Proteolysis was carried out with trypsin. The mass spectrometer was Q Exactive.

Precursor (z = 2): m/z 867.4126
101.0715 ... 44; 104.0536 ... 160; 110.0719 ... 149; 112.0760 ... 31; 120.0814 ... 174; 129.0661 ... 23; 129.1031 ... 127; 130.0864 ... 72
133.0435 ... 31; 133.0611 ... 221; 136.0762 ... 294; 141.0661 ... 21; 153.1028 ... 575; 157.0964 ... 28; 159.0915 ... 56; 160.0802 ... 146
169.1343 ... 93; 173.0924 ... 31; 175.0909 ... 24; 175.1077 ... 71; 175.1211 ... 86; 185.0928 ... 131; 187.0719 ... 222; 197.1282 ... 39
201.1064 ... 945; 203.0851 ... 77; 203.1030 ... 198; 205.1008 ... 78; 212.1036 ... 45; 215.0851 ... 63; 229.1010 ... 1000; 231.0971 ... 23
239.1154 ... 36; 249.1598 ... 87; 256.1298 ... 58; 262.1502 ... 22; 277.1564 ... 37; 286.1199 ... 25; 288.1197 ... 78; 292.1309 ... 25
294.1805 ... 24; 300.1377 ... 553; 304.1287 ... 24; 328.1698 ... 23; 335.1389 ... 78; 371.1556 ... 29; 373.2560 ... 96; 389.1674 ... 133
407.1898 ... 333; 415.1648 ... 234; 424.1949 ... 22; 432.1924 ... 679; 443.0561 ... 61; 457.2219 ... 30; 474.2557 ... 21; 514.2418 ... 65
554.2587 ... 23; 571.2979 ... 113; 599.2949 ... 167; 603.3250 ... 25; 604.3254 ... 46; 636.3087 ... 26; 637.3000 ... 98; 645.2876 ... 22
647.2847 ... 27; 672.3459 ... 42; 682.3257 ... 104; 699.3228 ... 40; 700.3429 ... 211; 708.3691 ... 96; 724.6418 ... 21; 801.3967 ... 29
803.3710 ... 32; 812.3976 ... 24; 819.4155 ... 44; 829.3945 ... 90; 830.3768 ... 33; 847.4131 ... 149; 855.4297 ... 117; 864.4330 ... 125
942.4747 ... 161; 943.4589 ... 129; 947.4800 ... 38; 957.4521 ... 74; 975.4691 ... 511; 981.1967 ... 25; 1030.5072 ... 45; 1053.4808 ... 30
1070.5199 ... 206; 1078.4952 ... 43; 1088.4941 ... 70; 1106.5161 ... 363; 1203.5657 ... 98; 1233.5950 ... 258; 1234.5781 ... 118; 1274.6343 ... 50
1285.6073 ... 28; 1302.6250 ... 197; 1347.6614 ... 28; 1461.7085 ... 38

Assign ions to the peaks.
133.0611 (y1+ +N); 335.1389 (y3+ +MA); 432.1924 (y4+ +P); 277.1564 (b2+ +YL); 599.2949 (b6+); 700.3429 (b7+ +T); 847.4131 (b8+ +F); 975.4691 (b9+ +Q); 1106.5161 (b10+ +M); 1203.5657 (b11+ +P); 1302.6250 (b12+ +V); 187.0719 (y2-NH3+); 415.1648 (y4-NH3+); 829.3945 (b8-H2O+); 957.4521 (b9-H2O+); 1088.4941 (b10-H2O+); 1285.6073 (b12-NH3+); 249.1598 (a2+); 571.2979 (a6+); 672.3459 (a7+); 819.4155 (a8+); 947.4800 (a9+); 1274.6343 (a12+); 294.1805 (int. PVP); 300.1377 (int. PMA); 328.1698 (int. MPV); 457.2219 (int. AHTF); 514.2418 (int. HTFQ); 101.0715 (Imm-Q); 104.0536 (Imm-M); 110.0719 (Imm-H); 120.0814 (Imm-F); 136.0762 (Imm-Y)

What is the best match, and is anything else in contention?
YLGGAHTFQMPVPMAN 99%

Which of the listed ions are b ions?
b2, b6, b7, b8, b9, b10, b11 and b12.

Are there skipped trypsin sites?
It has none.